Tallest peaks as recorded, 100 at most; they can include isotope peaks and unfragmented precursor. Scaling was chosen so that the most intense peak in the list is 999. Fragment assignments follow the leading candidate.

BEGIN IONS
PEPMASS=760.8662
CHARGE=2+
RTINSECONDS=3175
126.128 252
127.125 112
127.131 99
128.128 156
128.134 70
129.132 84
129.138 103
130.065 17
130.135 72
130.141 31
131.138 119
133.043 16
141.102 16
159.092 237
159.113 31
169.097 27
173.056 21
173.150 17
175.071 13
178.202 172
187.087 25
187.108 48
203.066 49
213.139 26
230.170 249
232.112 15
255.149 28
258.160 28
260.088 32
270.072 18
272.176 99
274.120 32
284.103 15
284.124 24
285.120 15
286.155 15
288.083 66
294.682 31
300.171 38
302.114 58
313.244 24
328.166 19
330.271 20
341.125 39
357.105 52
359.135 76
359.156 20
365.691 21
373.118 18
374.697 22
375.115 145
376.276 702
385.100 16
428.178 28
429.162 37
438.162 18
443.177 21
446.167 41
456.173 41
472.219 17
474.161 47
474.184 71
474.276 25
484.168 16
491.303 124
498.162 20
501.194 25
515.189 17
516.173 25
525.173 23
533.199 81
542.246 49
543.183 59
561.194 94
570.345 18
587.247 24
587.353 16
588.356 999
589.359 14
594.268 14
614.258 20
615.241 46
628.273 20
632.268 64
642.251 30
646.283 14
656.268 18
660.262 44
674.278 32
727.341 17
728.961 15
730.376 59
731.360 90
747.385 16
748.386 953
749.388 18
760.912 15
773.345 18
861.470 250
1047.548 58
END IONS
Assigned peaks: {"376.28": "y(1) +K[TMT6plex]", "491.30": "y(2) +D", "588.36": "y(3) +P", "748.39": "y(4) +C[Carbamidomethyl]", "861.47": "y(5) +I", "1047.55": "y(6) +W", "187.11": "b(2) +VS", "359.16": "b(4) +DG", "474.18": "b(5) +D", "660.26": "b(6) +W", "773.35": "b(7) +I", "474.28": "y(2)-NH3", "570.35": "y(3)-H2O", "730.38": "y(4)-H2O", "731.36": "y(4)-NH3", "169.10": "b(2)-H2O", "284.12": "b(3)-H2O", "456.17": "b(5)-H2O", "642.25": "b(6)-H2O", "159.11": "a(2)", "632.27": "a(6)", "173.06": "int DG", "175.07": "int SD-CO", "203.07": "int SD", "260.09": "int SDG", "272.18": "int WI-CO", "274.12": "int IC[Carbamidomethyl]", "288.08": "int DGD", "300.17": "int WI", "302.11": "int DW", "359.14": "int GDW", "373.12": "int C[Carbamidomethyl]PD", "375.12": "int SDGD", "472.22": "int GDWI", "474.16": "int DGDW", "133.04": "imm. C(cam)", "159.09": "imm. W", "230.17": "intact tag", "126.13": "reporter", "127.13": "reporter", "127.13": "reporter", "128.13": "reporter", "128.13": "reporter", "129.13": "reporter", "129.14": "reporter", "130.14": "reporter", "130.14": "reporter", "131.14": "reporter", "589.36": "y(3) isotope", "749.39": "y(4) isotope"}
ID: VSDGDWIC[Carbamidomethyl]PDK[TMT6plex] (almost certain, 99%)
Modifications: carbamidomethylation on C8 and a TMT 6/10/11-plex tag on K11
Formula: C63[13C]4H102N15[15N]O22S
Calculated mass: 1519.7180 Da
Matched intensity: 80%
Backbone bonds with an ion: 8 of 10
Source protein: Zinc finger Ran-binding domain-containing protein 2 (Zranb2, Q9R020)
Location: 8-18
Order not shown by the fragments: V1-S2, D3-G4

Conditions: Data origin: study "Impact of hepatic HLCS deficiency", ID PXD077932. Species of origin: Mus musculus. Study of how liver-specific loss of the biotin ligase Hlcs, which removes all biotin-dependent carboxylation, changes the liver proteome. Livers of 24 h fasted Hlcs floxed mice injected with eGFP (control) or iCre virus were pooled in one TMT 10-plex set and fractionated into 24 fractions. The peptides result from digestion with trypsin. Peptides were fragmented with HCD and the spectra were recorded on Orbitrap Fusion Lumos.